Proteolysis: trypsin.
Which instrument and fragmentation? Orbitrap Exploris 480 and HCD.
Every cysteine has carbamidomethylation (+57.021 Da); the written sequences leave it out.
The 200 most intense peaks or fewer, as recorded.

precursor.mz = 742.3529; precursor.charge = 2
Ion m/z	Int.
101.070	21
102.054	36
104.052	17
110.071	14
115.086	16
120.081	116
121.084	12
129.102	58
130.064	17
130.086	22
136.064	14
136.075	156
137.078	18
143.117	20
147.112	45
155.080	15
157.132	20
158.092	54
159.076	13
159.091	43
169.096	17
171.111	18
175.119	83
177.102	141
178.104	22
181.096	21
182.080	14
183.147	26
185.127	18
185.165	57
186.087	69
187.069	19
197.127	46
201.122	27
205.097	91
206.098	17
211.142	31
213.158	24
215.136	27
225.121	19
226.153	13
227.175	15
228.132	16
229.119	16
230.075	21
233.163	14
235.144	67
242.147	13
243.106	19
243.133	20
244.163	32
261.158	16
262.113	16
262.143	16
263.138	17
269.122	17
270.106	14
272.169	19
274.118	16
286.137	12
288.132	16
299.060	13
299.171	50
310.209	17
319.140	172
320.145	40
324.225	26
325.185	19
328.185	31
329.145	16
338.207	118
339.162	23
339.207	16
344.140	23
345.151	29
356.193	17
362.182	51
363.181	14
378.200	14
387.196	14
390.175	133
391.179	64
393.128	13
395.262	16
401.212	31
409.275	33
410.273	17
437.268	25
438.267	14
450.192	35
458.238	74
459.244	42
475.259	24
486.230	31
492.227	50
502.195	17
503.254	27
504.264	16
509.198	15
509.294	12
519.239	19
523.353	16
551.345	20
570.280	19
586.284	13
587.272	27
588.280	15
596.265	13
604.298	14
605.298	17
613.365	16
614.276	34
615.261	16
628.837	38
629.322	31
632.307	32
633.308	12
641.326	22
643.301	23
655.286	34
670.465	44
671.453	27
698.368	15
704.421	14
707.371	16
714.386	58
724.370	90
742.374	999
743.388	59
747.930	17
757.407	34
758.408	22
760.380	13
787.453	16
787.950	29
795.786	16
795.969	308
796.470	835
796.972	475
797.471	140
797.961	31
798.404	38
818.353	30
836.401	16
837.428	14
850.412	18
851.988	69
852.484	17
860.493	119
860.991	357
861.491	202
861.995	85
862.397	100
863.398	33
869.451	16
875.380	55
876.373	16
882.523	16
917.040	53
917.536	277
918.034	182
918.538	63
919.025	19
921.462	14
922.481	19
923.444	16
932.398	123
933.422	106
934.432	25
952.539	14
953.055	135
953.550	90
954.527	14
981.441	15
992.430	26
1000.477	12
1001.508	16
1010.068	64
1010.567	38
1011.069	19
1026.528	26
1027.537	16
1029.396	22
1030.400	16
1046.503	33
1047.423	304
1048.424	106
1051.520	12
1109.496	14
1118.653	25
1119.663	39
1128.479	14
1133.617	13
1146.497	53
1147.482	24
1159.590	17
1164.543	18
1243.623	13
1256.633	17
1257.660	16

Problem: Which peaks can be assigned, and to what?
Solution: 147.11 y1, 262.14 y2, 492.23 y4, 655.29 y5, 818.35 y6, 875.38 y7, 932.40 y8, 1047.42 y9, 1146.50 y10, 225.12 b2, 338.21 b3, 437.27 b4, 129.10 y1-H2O, 130.09 y1-NH3, 1029.40 y9-H2O, 1128.48 y10-H2O, 197.13 a2, 310.21 a3, 101.07 Imm-Q, 102.05 Imm-E, 136.08 Imm-Y, 137.08 Imm-Y M+1, 339.21 b3 M+1, 1030.40 y9-H2O M+1, 1048.42 y9 M+1

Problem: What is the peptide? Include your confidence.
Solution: (pyro)-QILVDGGYYTEDK
Probability correct: 99%

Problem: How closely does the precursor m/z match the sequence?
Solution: The expected m/z is 742.3512, making the error +2.3 ppm.

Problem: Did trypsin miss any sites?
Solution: No site was missed.

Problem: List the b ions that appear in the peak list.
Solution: b2, b3 and b4.